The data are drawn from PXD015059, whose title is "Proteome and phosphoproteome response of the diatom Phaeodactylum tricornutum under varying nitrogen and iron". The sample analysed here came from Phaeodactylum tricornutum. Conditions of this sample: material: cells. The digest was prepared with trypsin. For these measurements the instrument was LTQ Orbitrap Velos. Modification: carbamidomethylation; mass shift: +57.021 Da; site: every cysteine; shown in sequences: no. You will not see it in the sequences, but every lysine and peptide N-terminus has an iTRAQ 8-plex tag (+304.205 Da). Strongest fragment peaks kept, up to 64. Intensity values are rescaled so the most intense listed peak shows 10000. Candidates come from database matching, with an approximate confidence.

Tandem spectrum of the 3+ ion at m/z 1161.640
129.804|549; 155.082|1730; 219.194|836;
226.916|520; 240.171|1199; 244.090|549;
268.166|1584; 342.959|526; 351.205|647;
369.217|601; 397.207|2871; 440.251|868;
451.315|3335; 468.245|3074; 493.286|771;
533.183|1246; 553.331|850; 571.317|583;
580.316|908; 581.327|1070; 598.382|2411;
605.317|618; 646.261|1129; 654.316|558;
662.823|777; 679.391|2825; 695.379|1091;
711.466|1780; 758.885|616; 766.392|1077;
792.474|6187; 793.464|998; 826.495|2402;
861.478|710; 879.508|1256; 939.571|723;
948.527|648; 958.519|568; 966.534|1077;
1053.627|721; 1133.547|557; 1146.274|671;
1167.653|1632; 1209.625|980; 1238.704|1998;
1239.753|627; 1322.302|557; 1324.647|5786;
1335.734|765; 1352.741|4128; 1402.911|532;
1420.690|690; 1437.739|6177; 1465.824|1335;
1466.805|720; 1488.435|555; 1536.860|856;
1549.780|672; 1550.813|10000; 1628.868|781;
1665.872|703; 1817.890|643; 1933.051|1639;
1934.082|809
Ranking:
1. STSVISSNEDLLPGIEAINANNLDLFK: almost certain, 99%
Molecular formula: C139[13C]14H252N38[15N]2O51
Monoisotopic mass: 3481.8766 Da
Backbone bonds with an ion: 21 of 26
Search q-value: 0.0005
Protein match: Uncharacterized protein (PTTT1_LOCUS38372, A0A8J9TIF8)
Annotated peaks:
129.804|549 "unassigned"; 155.082|1730 "int(PG)"; 219.194|836 "unassigned";
226.916|520 "unassigned"; 240.171|1199 "unassigned"; 244.090|549 "int(NE)";
268.166|1584 "int(LPG)"; 342.959|526 "unassigned"; 351.205|647 "unassigned";
369.217|601 "unassigned"; 397.207|2871 "int(PGIE)"; 440.251|868 "unassigned";
451.315|3335 "y(1)"; 468.245|3074 "int(PGIEA)"; 493.286|771 "b(2)";
533.183|1246 "unassigned"; 553.331|850 "unassigned"; 571.317|583 "unassigned";
580.316|908 "b(3)"; 581.327|1070 "int(PGIEAI)"; 598.382|2411 "y(2)";
605.317|618 "unassigned"; 646.261|1129 "unassigned"; 654.316|558 "unassigned";
662.823|777 "unassigned"; 679.391|2825 "b(4)"; 695.379|1091 "unassigned";
711.466|1780 "y(3)"; 758.885|616 "unassigned"; 766.392|1077 "unassigned";
792.474|6187 "b(5)"; 793.464|998 "unassigned"; 826.495|2402 "y(4)";
861.478|710 "unassigned"; 879.508|1256 "b(6)"; 939.571|723 "y(5)";
948.527|648 "b(7)-H2O"; 958.519|568 "y(15)-NH3 2+"; 966.534|1077 "b(7)";
1053.627|721 "y(6)"; 1133.547|557 "unassigned"; 1146.274|671 "unassigned";
1167.653|1632 "y(7)"; 1209.625|980 "b(9)"; 1238.704|1998 "y(8)";
1239.753|627 "unassigned"; 1322.302|557 "unassigned"; 1324.647|5786 "b(10)";
1335.734|765 "y(9)-NH3"; 1352.741|4128 "y(9)"; 1402.911|532 "unassigned";
1420.690|690 "b(11)-NH3"; 1437.739|6177 "b(11)"; 1465.824|1335 "y(10)";
1466.805|720 "unassigned"; 1488.435|555 "unassigned"; 1536.860|856 "y(11)";
1549.780|672 "unassigned"; 1550.813|10000 "b(12)"; 1628.868|781 "unassigned";
1665.872|703 "unassigned"; 1817.890|643 "unassigned"; 1933.051|1639 "y(15)";
1934.082|809 "unassigned"